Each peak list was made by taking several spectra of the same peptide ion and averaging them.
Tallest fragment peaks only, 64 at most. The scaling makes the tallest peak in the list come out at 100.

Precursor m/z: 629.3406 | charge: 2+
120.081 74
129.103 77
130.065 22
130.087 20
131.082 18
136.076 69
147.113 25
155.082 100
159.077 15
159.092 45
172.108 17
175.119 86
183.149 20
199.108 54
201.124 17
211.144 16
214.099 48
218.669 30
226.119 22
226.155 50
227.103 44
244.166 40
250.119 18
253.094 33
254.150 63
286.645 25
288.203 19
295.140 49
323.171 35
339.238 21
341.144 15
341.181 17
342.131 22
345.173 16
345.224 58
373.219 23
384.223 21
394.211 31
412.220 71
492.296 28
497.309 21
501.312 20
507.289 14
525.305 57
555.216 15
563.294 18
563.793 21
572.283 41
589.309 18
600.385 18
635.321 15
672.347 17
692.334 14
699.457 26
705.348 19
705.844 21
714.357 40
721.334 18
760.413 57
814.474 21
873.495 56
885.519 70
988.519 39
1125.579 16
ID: WWADVVKPTR
How sure: very strong
Molecular formula: C60H88N16O14
Calculated monoisotopic mass: 1256.6666 Da
Intensity explained: 15%
Organism: Escherichia coli
Order not shown by the fragments: P8-T9
Labelled peaks: [(175.119, "y1"), (885.519, "y8"), (159.092, "imm. W"), (699.457, "y6"), (373.219, "y3"), (814.474, "y7"), (501.312, "y4"), (600.385, "y5"), (345.173, "a2")]

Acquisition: Source species: Escherichia coli. The spectra were recorded with HCD fragmentation.